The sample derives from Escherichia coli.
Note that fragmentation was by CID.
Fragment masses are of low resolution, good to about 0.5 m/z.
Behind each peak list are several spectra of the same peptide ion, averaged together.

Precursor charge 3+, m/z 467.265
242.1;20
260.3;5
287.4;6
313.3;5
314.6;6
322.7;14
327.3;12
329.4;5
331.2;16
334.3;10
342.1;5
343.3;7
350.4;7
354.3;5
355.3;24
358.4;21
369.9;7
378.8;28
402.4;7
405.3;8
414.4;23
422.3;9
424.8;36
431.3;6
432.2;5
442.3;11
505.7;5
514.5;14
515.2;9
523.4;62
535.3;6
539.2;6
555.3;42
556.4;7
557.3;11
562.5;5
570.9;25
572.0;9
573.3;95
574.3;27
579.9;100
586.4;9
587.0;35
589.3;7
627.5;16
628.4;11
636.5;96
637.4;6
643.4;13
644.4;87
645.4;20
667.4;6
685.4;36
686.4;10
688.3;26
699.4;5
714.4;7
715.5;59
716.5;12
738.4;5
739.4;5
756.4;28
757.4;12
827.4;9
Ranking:
- GALIDSQAAIEALK [99%]
Modified residues: none | Calculated monoisotopic mass: 1398.7718 Da | Bond coverage: 9 of 13 | Source protein: D-lactate dehydrogenase (ldhA, P52643) | Organism: Escherichia coli
Fragment annotation:
* 242.1 = b3 or y2-H2O
* 260.3 = y2
* 313.3 = y3-H2O
* 322.7 = y6(2+)
* 331.2 = y3
* 334.3 = b7-H2O(2+)
* 343.3 = b7(2+)
* 355.3 = b4
* 358.4 = y7(2+)
* 378.8 = b8(2+)
* 405.3 = b9-H2O(2+)
* 414.4 = b9(2+)
* 422.3 = y8(2+)
* 442.3 = y4-H2O or a5
* 523.4 = y10(2+)
* 535.3 = b11(2+)
* 539.2 = b6-H2O
* 557.3 = b6
* 570.9 = b12(2+) or y11-H2O(2+)
* 573.3 = y5
* 574.3 = y5+i
* 579.9 = y11(2+)
* 627.5 = b13(2+) or y12-H2O(2+)
* 636.5 = y12(2+)
* 644.4 = y6
* 645.4 = y6+i
* 685.4 = b7
* 686.4 = b7+i
* 715.5 = y7
* 716.5 = y7+i
* 738.4 = b8-H2O
* 739.4 = b8-NH3
* 756.4 = b8
* 757.4 = b8+i
* 827.4 = b9